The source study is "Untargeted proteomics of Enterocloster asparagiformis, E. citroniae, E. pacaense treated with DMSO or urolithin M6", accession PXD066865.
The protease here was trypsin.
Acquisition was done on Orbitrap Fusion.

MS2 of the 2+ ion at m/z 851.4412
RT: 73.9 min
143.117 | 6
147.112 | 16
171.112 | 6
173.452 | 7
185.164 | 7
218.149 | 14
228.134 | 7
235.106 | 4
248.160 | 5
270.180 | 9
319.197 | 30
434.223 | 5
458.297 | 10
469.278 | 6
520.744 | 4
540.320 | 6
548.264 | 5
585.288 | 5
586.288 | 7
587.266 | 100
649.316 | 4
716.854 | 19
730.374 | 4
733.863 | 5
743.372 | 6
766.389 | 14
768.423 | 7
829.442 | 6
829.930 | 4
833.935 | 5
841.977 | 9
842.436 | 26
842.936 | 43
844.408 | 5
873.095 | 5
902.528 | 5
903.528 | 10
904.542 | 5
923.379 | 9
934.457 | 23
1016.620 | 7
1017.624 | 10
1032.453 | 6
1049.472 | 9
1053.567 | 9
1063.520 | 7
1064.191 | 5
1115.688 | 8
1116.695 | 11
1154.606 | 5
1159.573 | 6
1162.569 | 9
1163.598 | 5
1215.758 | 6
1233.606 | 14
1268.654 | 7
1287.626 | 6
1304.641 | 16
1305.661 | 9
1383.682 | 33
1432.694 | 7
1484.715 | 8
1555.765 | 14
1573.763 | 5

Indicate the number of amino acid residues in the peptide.
It has 16 residues.

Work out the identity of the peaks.
147.112 y1
218.149 y2
319.197 y3
434.223 y4
548.264 y5
649.316 y6
934.457 y8
1049.472 y9
1162.569 y10
1233.606 y11
1304.641 y12
1432.694 y13
716.854 y13(2+)
766.389 y14(2+)
171.112 b2
270.180 b3
469.278 b5
540.320 b6
768.423 b8
1053.567 b10
1154.606 b11
1268.654 b12
1383.682 b13
1484.715 b14
1555.765 b15
1032.453 y9-NH3
1287.626 y12-NH3
733.863 b14-H2O(2+)
143.117 a2
842.436 p-H2O(2+)
842.936 p-NH3(2+)
228.134 internal VQ

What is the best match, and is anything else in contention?
GLVQAALDRETNDTAK
Conf.: almost certain

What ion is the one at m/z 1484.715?
m/z 1484.715 represents b14, namely the first 14 residues (GLVQAALDRETNDT), charge 1+.